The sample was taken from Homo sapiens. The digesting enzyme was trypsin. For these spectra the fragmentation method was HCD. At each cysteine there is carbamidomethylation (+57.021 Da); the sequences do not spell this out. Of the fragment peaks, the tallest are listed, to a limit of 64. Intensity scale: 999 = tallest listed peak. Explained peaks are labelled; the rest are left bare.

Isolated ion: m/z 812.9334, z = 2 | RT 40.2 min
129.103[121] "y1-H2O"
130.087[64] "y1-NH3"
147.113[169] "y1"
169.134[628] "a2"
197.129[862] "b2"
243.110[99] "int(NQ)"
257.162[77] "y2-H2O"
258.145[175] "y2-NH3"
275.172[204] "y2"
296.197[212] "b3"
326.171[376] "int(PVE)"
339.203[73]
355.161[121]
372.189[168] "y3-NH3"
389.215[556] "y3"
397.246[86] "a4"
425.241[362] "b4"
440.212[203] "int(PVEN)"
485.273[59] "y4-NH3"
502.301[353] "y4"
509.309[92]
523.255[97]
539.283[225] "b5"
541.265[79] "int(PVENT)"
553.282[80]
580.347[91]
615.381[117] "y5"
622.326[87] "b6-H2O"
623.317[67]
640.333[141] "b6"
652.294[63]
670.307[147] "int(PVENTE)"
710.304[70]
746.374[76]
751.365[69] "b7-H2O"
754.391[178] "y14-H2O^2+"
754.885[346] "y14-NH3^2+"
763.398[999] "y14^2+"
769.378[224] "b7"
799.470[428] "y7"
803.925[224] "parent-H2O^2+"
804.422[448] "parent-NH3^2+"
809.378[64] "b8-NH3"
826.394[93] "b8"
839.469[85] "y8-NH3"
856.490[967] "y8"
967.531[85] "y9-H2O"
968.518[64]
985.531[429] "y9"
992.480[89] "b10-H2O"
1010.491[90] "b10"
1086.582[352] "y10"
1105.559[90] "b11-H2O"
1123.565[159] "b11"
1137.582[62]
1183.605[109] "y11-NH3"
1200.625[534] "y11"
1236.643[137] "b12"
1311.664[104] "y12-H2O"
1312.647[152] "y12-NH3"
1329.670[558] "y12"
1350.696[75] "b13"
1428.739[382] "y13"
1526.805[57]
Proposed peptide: VPVENTEGPSLLNQK
Probability: 99%
Mods: none | Elemental formula: C70H117N19O25 | Theoretical neutral mass: 1623.8468 Da | Precursor error: +3.4 ppm | Intensity explained: 93% | Bond coverage: 13 of 14 | Stretches of unproven order: P9-S10